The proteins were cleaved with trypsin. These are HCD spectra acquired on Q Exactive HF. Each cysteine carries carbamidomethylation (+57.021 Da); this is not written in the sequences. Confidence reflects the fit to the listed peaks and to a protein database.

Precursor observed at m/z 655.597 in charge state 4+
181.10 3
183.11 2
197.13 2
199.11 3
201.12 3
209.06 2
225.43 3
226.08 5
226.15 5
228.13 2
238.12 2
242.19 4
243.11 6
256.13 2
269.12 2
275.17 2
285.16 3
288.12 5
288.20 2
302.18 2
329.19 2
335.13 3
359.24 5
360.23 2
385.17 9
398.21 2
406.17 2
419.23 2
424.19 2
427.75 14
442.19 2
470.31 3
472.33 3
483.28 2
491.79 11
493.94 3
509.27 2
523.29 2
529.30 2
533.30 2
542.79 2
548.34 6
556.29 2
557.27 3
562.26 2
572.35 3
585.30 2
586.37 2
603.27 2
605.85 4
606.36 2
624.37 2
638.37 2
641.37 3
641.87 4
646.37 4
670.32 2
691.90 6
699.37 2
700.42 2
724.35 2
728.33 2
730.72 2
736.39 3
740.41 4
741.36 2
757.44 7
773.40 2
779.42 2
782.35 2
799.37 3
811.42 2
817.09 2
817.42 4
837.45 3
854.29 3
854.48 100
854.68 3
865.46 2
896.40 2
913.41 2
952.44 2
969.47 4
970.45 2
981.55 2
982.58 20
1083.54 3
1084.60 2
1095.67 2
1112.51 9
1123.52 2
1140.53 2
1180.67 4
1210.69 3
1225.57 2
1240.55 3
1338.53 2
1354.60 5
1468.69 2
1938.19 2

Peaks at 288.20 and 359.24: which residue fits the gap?
The gap comes to 71.04. The residue that fits is alanine (A), residue mass 71.04.

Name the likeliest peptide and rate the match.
{"GLNQGDRVENGPTADIKPGNNLALR": "secure"}

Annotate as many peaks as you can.
ion	m/z
y2	288.20
y3	359.24
y4	472.33
y5	586.37
y6	700.42
y7	757.44
y8	854.48
y8++	427.75
y9	982.58
y9++	491.79
y10	1095.67
y10++	548.34
y11	1210.69
y11++	605.85
y12++	641.37
y13++	691.90
y14++	740.41
y14+++	493.94
y21+++	736.39
y23+++	817.09
b3	285.16
b7	741.36
b9	969.47
b10	1083.54
b11	1140.53
y8-NH3	837.45
y8-NH3++	419.23
y9-NH3++	483.28
y16-NH3++	817.42
b7-NH3	724.35
b9-NH3	952.44
b11-NH3	1123.52
b11-NH3++	562.26
internal-PT-H2O	181.10
internal-PT	199.11
internal-KP	226.15
internal-LN	228.13
internal-GPT-H2O	238.12
internal-IK	242.19
internal-NQ	243.11
internal-GPT	256.13
internal-NGP	269.12
internal-TAD	288.12
internal-PTAD	385.17
y12++ M+1	641.87

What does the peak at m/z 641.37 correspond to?
Peak m/z 641.37 -> y12++: the last 12 residues (ADIKPGNNLALR), charge 2+.

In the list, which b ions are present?
b3, b7, b9, b10 and b11.